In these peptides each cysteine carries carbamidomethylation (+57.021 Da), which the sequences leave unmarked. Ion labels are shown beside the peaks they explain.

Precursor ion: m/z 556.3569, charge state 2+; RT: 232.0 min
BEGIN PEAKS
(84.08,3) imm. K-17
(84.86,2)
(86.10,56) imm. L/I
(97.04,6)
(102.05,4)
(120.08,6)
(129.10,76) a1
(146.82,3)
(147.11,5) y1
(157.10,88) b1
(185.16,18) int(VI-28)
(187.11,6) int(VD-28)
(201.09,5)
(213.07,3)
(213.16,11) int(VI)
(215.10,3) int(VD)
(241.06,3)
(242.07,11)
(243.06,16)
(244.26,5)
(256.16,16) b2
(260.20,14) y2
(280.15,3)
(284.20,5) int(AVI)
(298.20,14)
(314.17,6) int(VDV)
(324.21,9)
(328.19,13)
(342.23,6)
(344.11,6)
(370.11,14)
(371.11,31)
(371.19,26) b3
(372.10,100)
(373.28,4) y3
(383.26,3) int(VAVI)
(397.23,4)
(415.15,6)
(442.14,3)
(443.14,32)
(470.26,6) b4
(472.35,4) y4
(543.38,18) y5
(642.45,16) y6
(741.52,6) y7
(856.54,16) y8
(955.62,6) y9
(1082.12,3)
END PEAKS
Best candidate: [Carbamyl]-LVDVVAVILK
Confidence: very high, 99%
Alternative assignments: none close
Modifications: carbamylation on the N-terminus
Precursor error: -1.8 ppm
Bonds covered: 9 of 9
Organism: Homo sapiens
Measured neutral mass: 1110.699 Da

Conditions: The sample originates from Homo sapiens. Experimental condition: material: glioblastoma cell line cells. Precursor fragmentation: HCD.